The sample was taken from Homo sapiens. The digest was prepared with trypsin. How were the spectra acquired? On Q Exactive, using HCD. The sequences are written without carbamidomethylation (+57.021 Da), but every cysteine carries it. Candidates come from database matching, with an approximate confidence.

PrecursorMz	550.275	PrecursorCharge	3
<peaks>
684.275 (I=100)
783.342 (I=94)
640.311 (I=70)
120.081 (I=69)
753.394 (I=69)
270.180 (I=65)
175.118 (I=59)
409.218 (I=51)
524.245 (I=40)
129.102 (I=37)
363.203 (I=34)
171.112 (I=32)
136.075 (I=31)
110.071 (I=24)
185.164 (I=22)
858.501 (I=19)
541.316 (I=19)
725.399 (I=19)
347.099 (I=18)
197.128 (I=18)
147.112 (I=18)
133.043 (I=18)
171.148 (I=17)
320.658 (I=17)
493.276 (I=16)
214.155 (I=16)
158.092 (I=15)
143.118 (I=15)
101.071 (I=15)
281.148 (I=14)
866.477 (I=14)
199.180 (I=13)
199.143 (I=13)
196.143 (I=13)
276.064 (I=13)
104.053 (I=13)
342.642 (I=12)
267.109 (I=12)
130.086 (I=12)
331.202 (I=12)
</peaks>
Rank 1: LLHEM[Oxidation]ILVCDAYR
Posterior probability: 0.99
PTMs: oxidation on M5
Elemental formula: C72H117N19O21S2
Monoisotopic mass: 1647.8113 Da
Bonds covered: 8 of 12
Protein match: Coatomer subunit beta (COPB1, P53618)
Location: 94-106
Taxon: Homo sapiens
Residues whose order the peaks leave open: L1-E4, A11-Y12
Annotation: 104.05: immonium M, 110.07: immonium H, 133.04: immonium C(cam), 136.08: immonium Y, 158.09: y1-NH3, 175.12: y1, 199.18: a2, 267.11: HE internal, 276.06: CD internal, 320.66: b5 2+, 342.64: y5 2+, 347.10: CDA internal, 409.22: y3, 493.28: b4, 524.25: y4, 640.31: b5, 684.28: y5, 725.40: a6, 753.39: b6, 783.34: y6, 866.48: b7